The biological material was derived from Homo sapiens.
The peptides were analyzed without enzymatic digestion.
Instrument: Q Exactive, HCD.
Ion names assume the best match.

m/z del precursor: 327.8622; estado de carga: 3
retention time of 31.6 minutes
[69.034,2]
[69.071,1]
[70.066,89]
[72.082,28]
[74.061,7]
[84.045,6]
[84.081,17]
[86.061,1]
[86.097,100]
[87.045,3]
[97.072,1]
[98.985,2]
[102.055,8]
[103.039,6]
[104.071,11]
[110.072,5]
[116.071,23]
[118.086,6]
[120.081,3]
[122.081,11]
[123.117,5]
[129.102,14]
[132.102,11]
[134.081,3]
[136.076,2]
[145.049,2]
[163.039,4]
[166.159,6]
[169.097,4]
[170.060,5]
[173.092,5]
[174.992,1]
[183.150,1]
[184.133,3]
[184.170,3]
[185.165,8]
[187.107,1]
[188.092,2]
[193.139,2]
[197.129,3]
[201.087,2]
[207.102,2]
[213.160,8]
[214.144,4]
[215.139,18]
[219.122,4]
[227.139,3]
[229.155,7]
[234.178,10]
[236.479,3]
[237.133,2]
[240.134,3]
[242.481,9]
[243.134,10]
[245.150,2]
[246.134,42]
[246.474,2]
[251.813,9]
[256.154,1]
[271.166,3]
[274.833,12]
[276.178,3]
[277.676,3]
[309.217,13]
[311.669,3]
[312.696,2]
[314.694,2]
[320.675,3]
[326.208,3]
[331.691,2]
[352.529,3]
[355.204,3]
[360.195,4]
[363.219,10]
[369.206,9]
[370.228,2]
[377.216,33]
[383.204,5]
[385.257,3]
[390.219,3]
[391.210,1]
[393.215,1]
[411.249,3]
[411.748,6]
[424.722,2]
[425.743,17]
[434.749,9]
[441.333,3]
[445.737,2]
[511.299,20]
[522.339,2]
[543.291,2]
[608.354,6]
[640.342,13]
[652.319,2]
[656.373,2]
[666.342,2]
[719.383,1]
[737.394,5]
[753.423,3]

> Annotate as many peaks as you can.
86.097 (L/I immonium) | 70.066 (P immonium) | 377.216 (b6++) | 511.299 (int(KREP)) | 215.139 (a2) | 84.081 (K-NH3 immonium) | 425.743 (b7++) | 132.102 (y1) | 243.134 (b2) | 434.749 (y7++) | 102.055 (E immonium) | 229.155 (y2) | 84.045 (E-H2O immonium) | 383.204 (int(REP)) | 326.208 (y3) | 753.423 (b6) | 543.291 (int(EKRE)) | 370.228 (y6++) | 656.373 (b5)

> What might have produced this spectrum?
LEKREPPL - 0.95

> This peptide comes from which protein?
DNA repair protein complementing XP-A cells (XPA, P23025), residues 155 to 162.

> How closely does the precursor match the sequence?
m/z (calc) = 327.8624; error = -0.7 ppm.

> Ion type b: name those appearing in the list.
b2, b5, b6 and b7.

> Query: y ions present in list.
y1, y2, y3, y6 and y7.